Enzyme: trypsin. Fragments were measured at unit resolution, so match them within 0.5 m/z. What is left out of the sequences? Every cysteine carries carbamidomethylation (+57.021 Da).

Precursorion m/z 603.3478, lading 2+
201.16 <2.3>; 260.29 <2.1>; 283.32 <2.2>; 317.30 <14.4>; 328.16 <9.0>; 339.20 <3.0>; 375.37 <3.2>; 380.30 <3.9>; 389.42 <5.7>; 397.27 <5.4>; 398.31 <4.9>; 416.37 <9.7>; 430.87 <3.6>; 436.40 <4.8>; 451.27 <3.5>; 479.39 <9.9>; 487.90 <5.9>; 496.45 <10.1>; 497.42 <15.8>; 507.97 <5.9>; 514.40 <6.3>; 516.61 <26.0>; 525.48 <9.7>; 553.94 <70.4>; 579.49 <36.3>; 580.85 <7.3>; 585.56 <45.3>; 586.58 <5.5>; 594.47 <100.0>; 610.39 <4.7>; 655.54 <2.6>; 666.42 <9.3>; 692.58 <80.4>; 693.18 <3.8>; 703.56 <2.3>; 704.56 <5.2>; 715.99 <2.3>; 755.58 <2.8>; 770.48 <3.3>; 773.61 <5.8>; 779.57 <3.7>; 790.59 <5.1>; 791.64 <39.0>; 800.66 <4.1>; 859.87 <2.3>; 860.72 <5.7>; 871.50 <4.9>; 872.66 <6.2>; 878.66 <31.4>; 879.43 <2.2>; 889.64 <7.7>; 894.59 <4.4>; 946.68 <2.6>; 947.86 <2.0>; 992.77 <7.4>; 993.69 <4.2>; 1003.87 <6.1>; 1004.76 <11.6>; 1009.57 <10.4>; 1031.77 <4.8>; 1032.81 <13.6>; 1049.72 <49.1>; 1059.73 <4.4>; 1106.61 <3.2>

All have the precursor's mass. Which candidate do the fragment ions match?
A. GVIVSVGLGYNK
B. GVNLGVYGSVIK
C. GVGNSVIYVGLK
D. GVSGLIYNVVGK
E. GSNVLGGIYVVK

C. b and y ions with a match: 5 for A, 7 for B, 17 for C, 4 for D and 4 for E.

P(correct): 98%
Peak assignments:
  260.29 y2
  317.30 y3
  416.37 y4
  579.49 y5
  692.58 y6
  791.64 y7
  878.66 y8
  992.77 y9
  1049.72 y10
  525.48 y10++
  328.16 b4
  514.40 b6
  790.59 b8
  889.64 b9
  946.68 b10
  1059.73 b11
  860.72 y8-H2O
  516.61 y10-H2O++
  397.27 b5-H2O
  496.45 b6-H2O
  610.39 b7-NH3
  871.50 b9-H2O
  872.66 b9-NH3
  594.47 p-H2O++
  993.69 y9 M+1